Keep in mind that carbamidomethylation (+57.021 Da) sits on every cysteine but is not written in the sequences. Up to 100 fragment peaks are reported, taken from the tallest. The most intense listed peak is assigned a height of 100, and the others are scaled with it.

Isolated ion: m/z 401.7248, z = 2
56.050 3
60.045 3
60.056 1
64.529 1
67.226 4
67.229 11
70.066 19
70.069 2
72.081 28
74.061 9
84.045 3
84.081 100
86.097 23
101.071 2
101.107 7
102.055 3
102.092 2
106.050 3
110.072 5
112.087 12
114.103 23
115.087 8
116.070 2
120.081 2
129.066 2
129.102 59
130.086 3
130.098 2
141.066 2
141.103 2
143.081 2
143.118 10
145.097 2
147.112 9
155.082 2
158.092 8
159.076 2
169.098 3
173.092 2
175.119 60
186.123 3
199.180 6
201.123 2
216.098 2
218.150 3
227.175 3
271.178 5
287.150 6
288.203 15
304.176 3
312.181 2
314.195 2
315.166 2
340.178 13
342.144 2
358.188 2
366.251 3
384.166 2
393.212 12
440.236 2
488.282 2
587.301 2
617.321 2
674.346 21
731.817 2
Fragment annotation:
175.119  y1+
488.282  y4+
617.321  y5+
674.346  y6+
186.123  b2+
315.166  b3+
158.092  y1-NH3+
169.098  b2-NH3+
101.107  a1+
393.212  precursor-NH3++
72.081  immonium V
84.045  immonium E-H2O
84.081  immonium K-NH3
102.055  immonium E
112.087  immonium R-NH3
Hits:
- KGEVVDR - 98%
Calculated monoisotopic mass: 801.4345 Da; Precursor error: +0.7 ppm; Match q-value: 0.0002; From protein: Cullin-3 (CUL3, Q13618); Location: 174-180; Protein's organism: Homo sapiens; Precursor neutral mass: 801.435 Da

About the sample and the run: The origin of the sample is Homo sapiens. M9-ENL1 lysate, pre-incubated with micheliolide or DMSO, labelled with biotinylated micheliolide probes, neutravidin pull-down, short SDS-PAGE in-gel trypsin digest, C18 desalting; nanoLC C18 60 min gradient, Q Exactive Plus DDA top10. Conditions of this sample: strain: M9-ENL1; material: cell lysate; extract: neutravidin pull-down with biotinylated micheliolide probe. Digestion of the proteins employed trypsin. The spectra come from Q Exactive Plus, and fragmentation was by HCD.